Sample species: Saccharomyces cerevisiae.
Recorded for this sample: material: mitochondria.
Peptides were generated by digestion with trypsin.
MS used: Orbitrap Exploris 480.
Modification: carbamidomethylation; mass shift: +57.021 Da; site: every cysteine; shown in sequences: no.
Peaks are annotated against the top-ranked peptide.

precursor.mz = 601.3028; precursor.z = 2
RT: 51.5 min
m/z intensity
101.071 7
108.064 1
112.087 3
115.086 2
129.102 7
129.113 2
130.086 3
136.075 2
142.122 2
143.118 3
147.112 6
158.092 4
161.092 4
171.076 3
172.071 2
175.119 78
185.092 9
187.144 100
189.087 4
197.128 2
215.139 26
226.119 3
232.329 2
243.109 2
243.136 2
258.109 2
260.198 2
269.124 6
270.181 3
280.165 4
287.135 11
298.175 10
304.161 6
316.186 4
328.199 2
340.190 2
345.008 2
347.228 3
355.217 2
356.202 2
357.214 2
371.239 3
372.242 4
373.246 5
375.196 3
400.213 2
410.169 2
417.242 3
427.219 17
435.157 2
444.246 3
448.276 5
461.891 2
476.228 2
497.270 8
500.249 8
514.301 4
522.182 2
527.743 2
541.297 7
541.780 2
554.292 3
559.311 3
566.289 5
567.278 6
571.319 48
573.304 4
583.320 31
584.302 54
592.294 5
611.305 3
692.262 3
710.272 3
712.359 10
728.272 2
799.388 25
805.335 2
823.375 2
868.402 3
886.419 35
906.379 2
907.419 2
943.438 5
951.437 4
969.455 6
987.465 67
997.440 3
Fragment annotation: y_1 = 147.11; y_2 = 260.20; y_3 = 347.23; y_4 = 448.28; y_5 = 611.31; y_6 = 712.36; y_7 = 799.39; y_8 = 886.42; y_9 = 987.47; b_2 = 215.14; b_3 = 316.19; y_1-H2O = 129.10; y_1-NH3 = 130.09; y_8-H2O = 868.40; y_9-H2O = 969.46; y_10-H2O²⁺ = 541.78; b_2-H2O = 197.13; b_3-H2O = 298.18; a_2 = 187.14; prec-H2O²⁺ = 592.29; int(TS-CO) = 161.09; int(TS-H2O) = 171.08; int(TS) = 189.09
Proposed peptide: TLTSSTM[Dioxidation]TSIK
Match confidence: 90%
Calculated monoisotopic mass: 1200.5908 Da
Bond coverage: 9 of 10
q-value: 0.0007
Taxon: Saccharomyces cerevisiae
Measured neutral mass: 1200.591 Da